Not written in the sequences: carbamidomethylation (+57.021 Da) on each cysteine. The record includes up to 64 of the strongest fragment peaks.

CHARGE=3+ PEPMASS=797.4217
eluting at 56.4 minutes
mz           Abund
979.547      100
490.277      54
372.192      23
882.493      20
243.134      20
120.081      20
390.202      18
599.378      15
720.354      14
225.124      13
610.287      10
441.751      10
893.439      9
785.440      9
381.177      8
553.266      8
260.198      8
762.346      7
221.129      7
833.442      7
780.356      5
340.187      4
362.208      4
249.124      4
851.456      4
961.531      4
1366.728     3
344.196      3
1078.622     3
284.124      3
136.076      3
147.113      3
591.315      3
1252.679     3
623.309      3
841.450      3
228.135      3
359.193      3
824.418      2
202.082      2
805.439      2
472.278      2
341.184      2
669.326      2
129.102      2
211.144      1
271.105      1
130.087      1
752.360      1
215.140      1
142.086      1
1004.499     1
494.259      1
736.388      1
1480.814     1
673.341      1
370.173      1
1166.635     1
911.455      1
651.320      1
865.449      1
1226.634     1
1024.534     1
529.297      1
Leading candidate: [Acetyl]-VTFYGSTLLNSSVPPGEPLEIK (99%)
Mods: acetylation on the N-terminus
Chemical formula: C110H172N24O35
Calculated mass: 2389.2417 Da
Share of listed intensity explained: 87%
Bonds covered: 15 of 21
Neutral mass: 2389.243 Da
Order not shown by the fragments: S6-L8, G16-E17, P18-E20
Annotated peaks: 120.081 -> imm(F), 129.102 -> y1-H2O, 130.087 -> y1-NH3, 136.076 -> imm(Y), 142.086 -> b1, 147.113 -> y1, 202.082 -> int. NS, 211.144 -> int. PL, 215.140 -> a2, 221.129 -> int. TF-CO, 225.124 -> b2-H2O, 228.135 -> int. LN, 243.134 -> b2, 249.124 -> int. TF, 260.198 -> y2, 284.124 -> int. PGE, 340.187 -> int. EPL, 359.193 -> int. GSTL, 362.208 -> a3, 372.192 -> b3-H2O, 381.177 -> int. PPGE, 390.202 -> b3, 441.751 -> y8++, 490.277 -> y9++, 494.259 -> int. PGEPL, 553.266 -> b4, 591.315 -> int. PPGEPL, 599.378 -> y5, 610.287 -> b5, 623.309 -> int. PGEPLE, 780.356 -> b7-H2O, 785.440 -> y7, 882.493 -> y8, 893.439 -> b8-H2O, 911.455 -> b8, 961.531 -> y9-H2O, 979.547 -> y9, 1024.534 -> b9, 1078.622 -> y10, 1252.679 -> y12, 1366.728 -> y13

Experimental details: The specimen is from Homo sapiens. Fragment ions were generated by HCD.